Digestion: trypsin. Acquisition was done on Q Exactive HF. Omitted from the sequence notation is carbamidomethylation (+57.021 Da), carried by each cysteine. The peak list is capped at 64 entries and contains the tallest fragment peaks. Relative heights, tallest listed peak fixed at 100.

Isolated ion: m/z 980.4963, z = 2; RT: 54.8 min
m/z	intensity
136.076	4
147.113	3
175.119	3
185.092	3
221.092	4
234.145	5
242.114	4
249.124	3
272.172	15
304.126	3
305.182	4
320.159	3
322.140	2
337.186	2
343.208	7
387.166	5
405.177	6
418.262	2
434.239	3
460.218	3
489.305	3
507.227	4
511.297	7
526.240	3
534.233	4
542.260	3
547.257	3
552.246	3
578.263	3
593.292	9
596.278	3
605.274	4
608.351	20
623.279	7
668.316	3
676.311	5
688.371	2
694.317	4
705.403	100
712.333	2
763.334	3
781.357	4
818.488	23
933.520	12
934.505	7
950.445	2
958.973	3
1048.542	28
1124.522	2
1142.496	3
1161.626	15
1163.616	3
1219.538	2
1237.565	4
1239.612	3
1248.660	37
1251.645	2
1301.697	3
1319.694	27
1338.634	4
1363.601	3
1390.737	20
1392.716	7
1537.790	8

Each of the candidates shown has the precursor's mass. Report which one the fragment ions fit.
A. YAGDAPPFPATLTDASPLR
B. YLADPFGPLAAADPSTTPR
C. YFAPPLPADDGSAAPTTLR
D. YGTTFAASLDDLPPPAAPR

D, i.e. YGTTFAASLDDLPPPAAPR. Matched b and y ions: 1 for A, 2 for B, 1 for C and 18 for D.

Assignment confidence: 0.99
Marked peaks:
m/z 136.076: imm(Y)
m/z 175.119: y1
m/z 221.092: b2
m/z 249.124: int TF
m/z 272.172: y2
m/z 304.126: b3-H2O
m/z 320.159: int TFA
m/z 322.140: b3
m/z 337.186: int PPAA
m/z 343.208: y3
m/z 405.177: b4-H2O
m/z 434.239: int PPPAA
m/z 511.297: y5
m/z 552.246: b5-H2O
m/z 608.351: y6
m/z 623.279: b6-H2O
m/z 688.371: y7-NH3
m/z 694.317: b7-H2O
m/z 705.403: y7
m/z 712.333: b7
m/z 781.357: b8-H2O
m/z 818.488: y8
m/z 933.520: y9
m/z 1048.542: y10
m/z 1142.496: b11
m/z 1161.626: y11
m/z 1237.565: b12-H2O
m/z 1248.660: y12
m/z 1301.697: y13-H2O
m/z 1319.694: y13
m/z 1390.737: y14
m/z 1537.790: y15